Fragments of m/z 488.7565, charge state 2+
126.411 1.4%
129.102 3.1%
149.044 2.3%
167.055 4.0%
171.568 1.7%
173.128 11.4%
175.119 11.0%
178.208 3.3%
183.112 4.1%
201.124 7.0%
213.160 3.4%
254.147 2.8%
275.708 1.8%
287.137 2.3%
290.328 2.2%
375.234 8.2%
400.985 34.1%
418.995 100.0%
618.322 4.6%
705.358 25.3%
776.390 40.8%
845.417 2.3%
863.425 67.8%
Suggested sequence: ISASQDSLR (very strong, 99%)
Modified residues: none; Molecular formula: C39H69N13O16; Calculated mass: 975.4985 Da; Intensity explained: 54%; Backbone bonds with an ion: 6 of 8; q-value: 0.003; Protein: phosphogluconate dehydrogenase (NADP(+)-dependent, decarboxylating) (L7QVN5); Location: 202-210; Taxon: Trichoplusia ni; Order taken from the database: Q5-D6, S7-L8
Assignments:
- a2, 173.13
- y1, 175.12
- b2-H2O, 183.11
- b2, 201.12
- b3-H2O, 254.15
- int ASQ, 287.14
- y3, 375.23
- y5, 618.32
- y6, 705.36
- y7, 776.39
- y8-H2O, 845.42
- y8, 863.43

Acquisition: The study's record names Spodoptera frugiperda and Trichoplusia ni. The sample: strain: High Five; material: cells; extract: tryptic peptides, high pH reversed-phase prefractionated; method: MaxQuant Andromeda peak list, HCD FTMS. The sample was digested using trypsin. Note that fragments of known charge are reported as if singly charged.